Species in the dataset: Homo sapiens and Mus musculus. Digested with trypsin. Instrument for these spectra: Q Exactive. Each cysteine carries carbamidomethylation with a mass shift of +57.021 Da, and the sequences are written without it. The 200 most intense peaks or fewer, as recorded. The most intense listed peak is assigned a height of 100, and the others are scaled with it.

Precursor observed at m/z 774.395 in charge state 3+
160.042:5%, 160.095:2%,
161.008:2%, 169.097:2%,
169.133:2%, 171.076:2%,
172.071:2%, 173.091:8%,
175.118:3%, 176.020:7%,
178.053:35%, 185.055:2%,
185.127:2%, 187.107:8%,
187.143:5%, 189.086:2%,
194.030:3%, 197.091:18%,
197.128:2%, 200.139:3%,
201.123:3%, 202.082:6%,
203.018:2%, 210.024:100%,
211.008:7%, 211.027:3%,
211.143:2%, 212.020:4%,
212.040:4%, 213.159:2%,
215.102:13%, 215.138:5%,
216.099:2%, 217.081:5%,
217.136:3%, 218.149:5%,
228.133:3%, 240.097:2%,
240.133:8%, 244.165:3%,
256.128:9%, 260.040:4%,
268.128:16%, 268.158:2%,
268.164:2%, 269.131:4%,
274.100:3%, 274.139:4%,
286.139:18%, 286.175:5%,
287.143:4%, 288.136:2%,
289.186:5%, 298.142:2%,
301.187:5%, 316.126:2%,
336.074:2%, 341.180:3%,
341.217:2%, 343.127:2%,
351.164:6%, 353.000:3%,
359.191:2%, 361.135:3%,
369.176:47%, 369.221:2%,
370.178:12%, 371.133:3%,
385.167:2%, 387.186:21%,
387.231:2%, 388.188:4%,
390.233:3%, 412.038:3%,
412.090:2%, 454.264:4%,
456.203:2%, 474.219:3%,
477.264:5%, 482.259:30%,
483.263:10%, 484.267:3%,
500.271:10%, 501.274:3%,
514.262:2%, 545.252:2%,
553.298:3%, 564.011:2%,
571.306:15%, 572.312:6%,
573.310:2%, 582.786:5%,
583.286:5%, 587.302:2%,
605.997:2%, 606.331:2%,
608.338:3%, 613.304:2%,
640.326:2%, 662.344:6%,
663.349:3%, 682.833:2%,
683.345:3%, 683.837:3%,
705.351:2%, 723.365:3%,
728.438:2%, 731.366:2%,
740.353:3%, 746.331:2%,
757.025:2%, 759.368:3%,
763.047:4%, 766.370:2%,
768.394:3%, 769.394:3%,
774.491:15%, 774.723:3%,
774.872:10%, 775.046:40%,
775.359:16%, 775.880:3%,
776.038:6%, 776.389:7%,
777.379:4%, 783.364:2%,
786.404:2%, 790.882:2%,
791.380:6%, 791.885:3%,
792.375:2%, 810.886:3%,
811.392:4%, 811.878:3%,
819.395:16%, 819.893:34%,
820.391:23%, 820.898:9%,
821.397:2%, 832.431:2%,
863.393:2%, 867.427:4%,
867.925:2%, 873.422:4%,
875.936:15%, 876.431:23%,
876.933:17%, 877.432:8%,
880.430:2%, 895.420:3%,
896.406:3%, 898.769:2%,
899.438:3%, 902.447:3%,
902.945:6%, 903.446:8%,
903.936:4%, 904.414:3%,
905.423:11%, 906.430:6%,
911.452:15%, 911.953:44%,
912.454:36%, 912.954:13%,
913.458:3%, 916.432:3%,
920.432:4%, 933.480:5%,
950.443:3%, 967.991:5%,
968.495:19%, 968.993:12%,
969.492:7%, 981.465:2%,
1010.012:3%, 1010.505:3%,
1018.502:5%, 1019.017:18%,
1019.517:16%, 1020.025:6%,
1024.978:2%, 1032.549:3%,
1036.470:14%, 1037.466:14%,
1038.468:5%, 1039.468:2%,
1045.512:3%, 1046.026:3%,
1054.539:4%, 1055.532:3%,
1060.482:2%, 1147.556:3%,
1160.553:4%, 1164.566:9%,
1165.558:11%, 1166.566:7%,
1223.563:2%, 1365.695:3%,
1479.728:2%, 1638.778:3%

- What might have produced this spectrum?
  (ac)-ATATIALGTDSIKMENGQSTAAK
Match confidence: firm

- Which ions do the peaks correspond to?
  - 218.149: y2
- 289.186: y3
- 390.233: y4
- 477.264: y5
- 662.344: y7
- 776.389: y8
- 905.423: y9
- 1036.470: y10
- 1164.566: y11
- 582.786: y11++
- 740.353: y14++
- 790.882: y15++
- 819.395: y16++
- 875.936: y17++
- 911.452: y18++
- 967.991: y19++
- 215.102: b2
- 286.139: b3
- 387.186: b4
- 500.271: b5
- 571.306: b6
- 200.139: y2-H2O
- 201.123: y2-NH3
- 759.368: y8-NH3
- 810.886: y16-NH3++
- 867.427: y17-NH3++
- 902.447: y18-H2O++
- 902.945: y18-NH3++
- 1010.012: y20-NH3++
- 1045.512: y21-NH3++
- 197.091: b2-H2O
- 268.128: b3-H2O
- 369.176: b4-H2O
- 482.259: b5-H2O
- 553.298: b6-H2O
- 187.107: a2
- 359.191: a4
- 768.394: prec-H2O+++
- 171.076: int ST-H2O
- 172.071: int NG
- 173.091: int TA
- 185.127: int IA
- 187.143: int TI-CO
- 189.086: int ST
- 197.128: int TI-H2O
- 215.138: int TI
- 216.099: int QS
- 217.081: int TD
- 256.128: int TAT-H2O
- 268.164: int ATI-H2O
- 274.100: int GTD
- 274.139: int TAT
- 286.175: int ATI
- 361.135: int GTDS
- 269.131: b3-H2O iso1
- 287.143: b3 iso1
- 370.178: b4-H2O iso1
- 388.188: b4 iso1
- 483.263: b5-H2O iso1
- 484.267: b5-H2O iso2
- 501.274: b5 iso1
- 572.312: b6 iso1
- 573.310: b6 iso2
- 583.286: y11++ iso1
- 663.349: y7 iso1
- 811.392: y16-NH3++ iso1
- 867.925: y17-NH3++ iso1
- 876.431: y17++ iso1
- 876.933: y17++ iso2
- 877.432: y17++ iso3
- 903.446: y18-NH3++ iso1
- 906.430: y9 iso1
- 1037.466: y10 iso1
- 1038.468: y10 iso2
- 1039.468: y10 iso3

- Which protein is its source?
  Isoform 5 of Poly(U)-binding-splicing factor PUF60 (PUF60, Q9UHX1-5, Homo sapiens), residues 2 to 24.

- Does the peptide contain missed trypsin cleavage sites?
  1 (after K13).

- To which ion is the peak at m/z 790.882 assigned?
  m/z 790.882 = y15++; the last 15 residues (TDSIKMENGQSTAAK), charge 2+.

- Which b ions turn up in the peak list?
  b2, b3, b4, b5 and b6.